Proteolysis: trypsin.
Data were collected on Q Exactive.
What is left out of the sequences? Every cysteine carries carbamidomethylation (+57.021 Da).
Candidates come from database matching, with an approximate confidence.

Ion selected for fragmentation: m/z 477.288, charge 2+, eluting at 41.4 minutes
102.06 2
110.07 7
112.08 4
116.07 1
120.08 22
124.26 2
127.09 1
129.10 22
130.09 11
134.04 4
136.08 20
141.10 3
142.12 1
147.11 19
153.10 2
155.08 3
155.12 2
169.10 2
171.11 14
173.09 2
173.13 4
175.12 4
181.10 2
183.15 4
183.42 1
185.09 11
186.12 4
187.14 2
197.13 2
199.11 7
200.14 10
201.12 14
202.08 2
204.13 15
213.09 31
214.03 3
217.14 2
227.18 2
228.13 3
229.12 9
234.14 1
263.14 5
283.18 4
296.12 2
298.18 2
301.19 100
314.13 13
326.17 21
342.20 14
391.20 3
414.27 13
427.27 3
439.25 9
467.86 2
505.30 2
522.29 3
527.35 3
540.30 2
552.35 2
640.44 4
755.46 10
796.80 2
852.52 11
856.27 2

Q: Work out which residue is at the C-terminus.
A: Lysine [K].

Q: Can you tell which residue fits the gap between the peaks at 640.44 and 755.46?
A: gap=115.02; residue=aspartate (D); residue mass=115.03

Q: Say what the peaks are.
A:
147.11 y1 +K
204.13 y2 +G
301.19 y3 +P
414.27 y4 +L
527.35 y5 +L
640.44 y6 +I
755.46 y7 +D
852.52 y8 +P
199.11 b2 +TP
314.13 b3 +D
540.30 b5 +IL
129.10 y1-18
130.09 y1-17
186.12 y2-18
283.18 y3-18
181.10 b2-18
296.12 b3-18
522.29 b5-18
171.11 a2
127.09 internal PG-28
155.08 internal PG
185.09 internal PD-28
201.12 internal DI-28
213.09 internal PD
227.18 internal IL
229.12 internal DI
326.17 internal PDI
342.20 internal DIL
439.25 internal PDIL

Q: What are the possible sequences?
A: TPDILLPGK
Match confidence: 99%

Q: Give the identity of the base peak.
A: It is y3 at m/z 301.19: the last 3 residues (PGK), charge 1+.

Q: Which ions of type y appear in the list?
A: y1, y2, y3, y4, y5, y6, y7 and y8.

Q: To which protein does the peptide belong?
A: DUF1015 domain-containing protein (TPE_1961, S5ZVT9, Treponema pedis), residues 11 to 19.